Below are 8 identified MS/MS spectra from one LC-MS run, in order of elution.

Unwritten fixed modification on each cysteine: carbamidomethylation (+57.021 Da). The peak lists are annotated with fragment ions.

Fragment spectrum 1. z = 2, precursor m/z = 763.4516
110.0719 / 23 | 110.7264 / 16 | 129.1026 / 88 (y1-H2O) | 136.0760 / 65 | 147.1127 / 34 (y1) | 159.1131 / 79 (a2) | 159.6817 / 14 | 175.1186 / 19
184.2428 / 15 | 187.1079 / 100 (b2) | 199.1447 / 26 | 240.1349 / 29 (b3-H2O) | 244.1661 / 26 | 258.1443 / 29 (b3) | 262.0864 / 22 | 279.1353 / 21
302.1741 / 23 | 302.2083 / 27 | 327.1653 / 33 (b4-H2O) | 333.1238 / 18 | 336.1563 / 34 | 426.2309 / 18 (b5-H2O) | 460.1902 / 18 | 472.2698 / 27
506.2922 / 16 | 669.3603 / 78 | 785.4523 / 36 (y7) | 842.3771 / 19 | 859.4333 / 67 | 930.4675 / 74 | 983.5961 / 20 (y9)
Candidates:
- SVASVVVVGQKPDIK (90%)
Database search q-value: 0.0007 | Source protein: Uncharacterized protein (PHATRDRAFT_45653, B7FYE8) | Protein positions: 528-542 | Observed mass: 1524.889 Da

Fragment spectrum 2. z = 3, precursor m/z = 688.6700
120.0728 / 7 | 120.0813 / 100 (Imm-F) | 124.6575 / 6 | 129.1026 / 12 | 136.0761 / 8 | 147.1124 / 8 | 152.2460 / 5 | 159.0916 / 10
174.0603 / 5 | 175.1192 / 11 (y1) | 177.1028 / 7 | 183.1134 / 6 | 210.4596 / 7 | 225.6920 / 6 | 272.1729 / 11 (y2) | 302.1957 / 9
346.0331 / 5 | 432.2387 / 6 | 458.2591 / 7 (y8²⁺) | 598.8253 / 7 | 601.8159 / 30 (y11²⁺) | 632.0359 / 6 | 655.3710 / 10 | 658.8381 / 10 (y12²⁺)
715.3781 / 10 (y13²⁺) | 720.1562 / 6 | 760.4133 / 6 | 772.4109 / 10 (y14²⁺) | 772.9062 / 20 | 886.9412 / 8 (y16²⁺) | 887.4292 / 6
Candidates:
- SGFNDNLNGTERPATFAPR (90%)
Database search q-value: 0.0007 | Source protein: Uncharacterized protein (PTTT1_LOCUS52371, A0A8J9X8J5) | Protein positions: 69-87 | Observed mass: 2062.988 Da

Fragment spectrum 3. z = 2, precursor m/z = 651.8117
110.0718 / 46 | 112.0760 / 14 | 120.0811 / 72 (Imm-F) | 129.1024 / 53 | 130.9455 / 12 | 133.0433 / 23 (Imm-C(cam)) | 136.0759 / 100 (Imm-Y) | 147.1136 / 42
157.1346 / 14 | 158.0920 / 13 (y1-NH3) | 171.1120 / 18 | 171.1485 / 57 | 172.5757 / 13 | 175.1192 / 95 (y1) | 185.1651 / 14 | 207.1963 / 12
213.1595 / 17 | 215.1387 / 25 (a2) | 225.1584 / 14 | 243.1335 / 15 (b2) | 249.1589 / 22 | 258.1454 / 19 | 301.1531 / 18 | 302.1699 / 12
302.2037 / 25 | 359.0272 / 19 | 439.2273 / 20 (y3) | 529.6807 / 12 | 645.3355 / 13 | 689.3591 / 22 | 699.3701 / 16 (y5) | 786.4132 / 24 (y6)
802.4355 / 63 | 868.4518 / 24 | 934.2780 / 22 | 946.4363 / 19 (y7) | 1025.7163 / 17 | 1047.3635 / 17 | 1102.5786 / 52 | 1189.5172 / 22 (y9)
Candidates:
- IENCSFLYTR (99%)
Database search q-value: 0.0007 | Source protein: MHD domain-containing protein (AP2mu, B7FSB1) | Protein positions: 51-60 | Observed mass: 1301.609 Da

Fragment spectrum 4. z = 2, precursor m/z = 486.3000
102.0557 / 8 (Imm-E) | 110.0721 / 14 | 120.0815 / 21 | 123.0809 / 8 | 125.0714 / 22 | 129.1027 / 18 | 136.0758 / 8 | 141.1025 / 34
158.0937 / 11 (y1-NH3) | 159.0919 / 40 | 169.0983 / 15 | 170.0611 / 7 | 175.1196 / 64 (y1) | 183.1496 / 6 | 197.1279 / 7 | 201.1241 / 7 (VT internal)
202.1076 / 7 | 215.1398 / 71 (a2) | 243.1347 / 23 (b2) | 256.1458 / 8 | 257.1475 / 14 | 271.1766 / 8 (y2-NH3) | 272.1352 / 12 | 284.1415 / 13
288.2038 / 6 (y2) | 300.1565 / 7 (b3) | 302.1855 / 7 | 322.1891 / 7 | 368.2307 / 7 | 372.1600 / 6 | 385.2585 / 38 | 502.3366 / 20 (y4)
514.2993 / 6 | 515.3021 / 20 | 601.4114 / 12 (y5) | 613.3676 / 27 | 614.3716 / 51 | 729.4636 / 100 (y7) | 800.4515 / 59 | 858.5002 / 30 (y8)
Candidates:
- LEGAVTLLR (99%)
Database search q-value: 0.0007 | Source protein: PX domain-containing protein (PHATRDRAFT_45401, B7FXK1) | Protein positions: 613-621 | Observed mass: 970.585 Da

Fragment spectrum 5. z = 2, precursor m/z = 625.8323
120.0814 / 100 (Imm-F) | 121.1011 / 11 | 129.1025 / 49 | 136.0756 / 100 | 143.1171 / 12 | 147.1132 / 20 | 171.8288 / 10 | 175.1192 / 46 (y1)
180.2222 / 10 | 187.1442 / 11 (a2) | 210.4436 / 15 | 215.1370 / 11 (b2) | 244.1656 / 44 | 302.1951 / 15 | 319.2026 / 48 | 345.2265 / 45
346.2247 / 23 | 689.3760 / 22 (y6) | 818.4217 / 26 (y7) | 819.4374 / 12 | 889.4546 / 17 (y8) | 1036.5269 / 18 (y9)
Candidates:
- LTFAEGCALLR (99%)
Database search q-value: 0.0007 | Source protein: aspartate--tRNA ligase (PTTT1_LOCUS7921, A0A8J9TF93) | Protein positions: 424-434 | Observed mass: 1249.650 Da

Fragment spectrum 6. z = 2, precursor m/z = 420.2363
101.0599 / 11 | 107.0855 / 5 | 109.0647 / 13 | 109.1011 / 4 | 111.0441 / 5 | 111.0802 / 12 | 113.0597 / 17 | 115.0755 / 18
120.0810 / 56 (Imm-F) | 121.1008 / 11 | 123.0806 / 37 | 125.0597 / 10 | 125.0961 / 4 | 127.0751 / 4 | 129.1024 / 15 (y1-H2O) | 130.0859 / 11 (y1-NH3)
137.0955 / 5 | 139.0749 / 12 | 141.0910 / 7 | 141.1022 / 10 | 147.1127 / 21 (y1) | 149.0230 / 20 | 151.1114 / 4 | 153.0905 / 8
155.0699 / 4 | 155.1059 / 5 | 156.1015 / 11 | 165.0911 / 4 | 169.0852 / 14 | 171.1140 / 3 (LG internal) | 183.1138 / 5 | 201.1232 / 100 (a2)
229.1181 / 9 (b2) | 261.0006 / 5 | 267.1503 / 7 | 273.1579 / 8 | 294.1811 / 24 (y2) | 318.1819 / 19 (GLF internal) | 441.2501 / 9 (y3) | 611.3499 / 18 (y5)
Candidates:
- DLGLFFK (95%)
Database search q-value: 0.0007 | Source protein: Uncharacterized protein (PHATRDRAFT_46187, B7G0C7) | Protein positions: 235-241 | Observed mass: 838.458 Da

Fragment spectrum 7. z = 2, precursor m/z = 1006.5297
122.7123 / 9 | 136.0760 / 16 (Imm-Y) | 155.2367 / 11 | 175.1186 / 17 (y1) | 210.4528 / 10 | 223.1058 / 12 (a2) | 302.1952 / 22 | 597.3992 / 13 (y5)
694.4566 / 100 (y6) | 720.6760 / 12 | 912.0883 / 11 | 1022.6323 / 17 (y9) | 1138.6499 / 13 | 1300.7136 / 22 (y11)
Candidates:
- SYIGAGYYDTQVPPVILR (90%)
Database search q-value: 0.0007 | Source protein: Glycine cleavage system P protein (GDCP, B7G5Z8) | Protein positions: 106-123 | Observed mass: 2011.045 Da

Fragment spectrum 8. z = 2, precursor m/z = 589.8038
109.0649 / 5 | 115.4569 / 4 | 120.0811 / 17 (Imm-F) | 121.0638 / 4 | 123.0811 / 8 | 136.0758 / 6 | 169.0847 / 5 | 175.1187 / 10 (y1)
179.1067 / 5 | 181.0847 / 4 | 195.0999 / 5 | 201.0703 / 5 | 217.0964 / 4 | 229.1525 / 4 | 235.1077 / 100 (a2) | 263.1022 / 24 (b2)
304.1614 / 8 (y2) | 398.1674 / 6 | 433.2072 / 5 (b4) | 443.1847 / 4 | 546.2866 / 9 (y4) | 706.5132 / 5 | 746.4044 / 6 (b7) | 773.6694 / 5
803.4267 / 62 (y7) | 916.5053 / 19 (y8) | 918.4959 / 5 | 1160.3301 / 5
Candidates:
- DFLGSLLEER (99%)
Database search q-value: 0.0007 | Source protein: ATP synthase subunit b, chloroplastic (atpF, A0T0E9) | Protein positions: 44-53 | Observed mass: 1177.593 Da

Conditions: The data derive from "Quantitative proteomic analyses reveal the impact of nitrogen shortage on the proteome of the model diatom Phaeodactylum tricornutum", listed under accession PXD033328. Sample: Phaeodactylum tricornutum. The sample: strain: Pt1 CCMP2561; material: cells; time: 7 days. Digestion of the proteins employed trypsin. Fragmentation was carried out by HCD, with Q Exactive HF as the instrument.